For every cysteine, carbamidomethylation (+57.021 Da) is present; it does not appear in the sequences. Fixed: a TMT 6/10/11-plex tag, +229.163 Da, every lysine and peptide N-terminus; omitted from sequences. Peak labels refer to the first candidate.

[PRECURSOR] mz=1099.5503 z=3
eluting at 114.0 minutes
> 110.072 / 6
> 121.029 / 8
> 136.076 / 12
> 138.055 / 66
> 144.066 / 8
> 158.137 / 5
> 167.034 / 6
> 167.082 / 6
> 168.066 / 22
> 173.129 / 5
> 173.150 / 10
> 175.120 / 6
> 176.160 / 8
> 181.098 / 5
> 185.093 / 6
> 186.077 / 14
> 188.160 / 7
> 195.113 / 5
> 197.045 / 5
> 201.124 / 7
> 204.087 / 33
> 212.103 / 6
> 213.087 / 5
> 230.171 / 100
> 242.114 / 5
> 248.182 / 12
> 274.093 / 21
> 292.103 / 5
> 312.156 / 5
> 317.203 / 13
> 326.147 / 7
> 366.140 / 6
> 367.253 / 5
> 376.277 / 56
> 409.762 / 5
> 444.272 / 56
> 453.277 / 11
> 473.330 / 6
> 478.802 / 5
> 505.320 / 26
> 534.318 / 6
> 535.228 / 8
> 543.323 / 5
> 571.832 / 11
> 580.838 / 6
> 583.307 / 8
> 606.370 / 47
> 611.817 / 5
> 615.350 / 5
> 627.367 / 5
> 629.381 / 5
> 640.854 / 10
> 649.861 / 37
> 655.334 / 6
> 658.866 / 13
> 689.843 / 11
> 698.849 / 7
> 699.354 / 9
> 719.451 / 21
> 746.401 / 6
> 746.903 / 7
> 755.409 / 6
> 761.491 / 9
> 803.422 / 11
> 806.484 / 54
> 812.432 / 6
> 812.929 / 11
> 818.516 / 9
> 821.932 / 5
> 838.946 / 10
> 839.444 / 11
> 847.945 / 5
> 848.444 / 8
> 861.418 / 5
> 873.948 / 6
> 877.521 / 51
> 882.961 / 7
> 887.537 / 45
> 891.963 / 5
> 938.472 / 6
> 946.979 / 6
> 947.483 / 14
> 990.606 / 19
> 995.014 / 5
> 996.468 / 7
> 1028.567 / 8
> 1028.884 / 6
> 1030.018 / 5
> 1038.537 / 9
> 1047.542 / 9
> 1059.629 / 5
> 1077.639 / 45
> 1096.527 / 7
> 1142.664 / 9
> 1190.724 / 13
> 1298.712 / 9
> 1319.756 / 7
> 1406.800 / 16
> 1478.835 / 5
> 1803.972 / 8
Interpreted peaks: 173.129 (int. LS-CO); 201.124 (int. LS); 212.103 (int. PN); 230.171 (tag ion); 317.203 (b1); 326.147 (int. PNN); 376.277 (y1); 409.762 (b4++); 444.272 (b5-H3PO4++); 505.320 (y2); 543.323 (b7-H3PO4++); 571.832 (b8-H3PO4++); 583.307 (b7-H2O++); 606.370 (y3); 611.817 (b8-H2O++); 615.350 (b9-H3PO4++); 655.334 (b9-H2O++); 698.849 (b10-H3PO4++); 699.354 (b10-H3PO4++ 13C); 719.451 (y4); 761.491 (b3); 806.484 (y5); 818.516 (b4); 861.418 (b13-H3PO4++); 877.521 (y6); 887.537 (b5-H3PO4); 990.606 (y7); 1059.629 (y8-H2O); 1077.639 (y8); 1142.664 (b8-H3PO4); 1190.724 (y9); 1319.756 (y10); 1406.800 (y11)
What it could be:
#1 SSKGS(+79.97)PTGSS(+79.97)PNNASELSLASLTEK [0.75]
#2 SSKGS(+79.97)PTGS(+79.97)SPNNASELSLASLTEK [0.20]
Localization is not certain.
Source protein: Cytospin-B (Specc1, Q5SXY1)
Organism: Mus musculus
Precursor neutral mass: 3295.629 Da

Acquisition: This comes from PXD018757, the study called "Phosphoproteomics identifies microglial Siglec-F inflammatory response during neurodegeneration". Material from Mus musculus was analysed. The protease here was trypsin. Precursors were fragmented using HCD.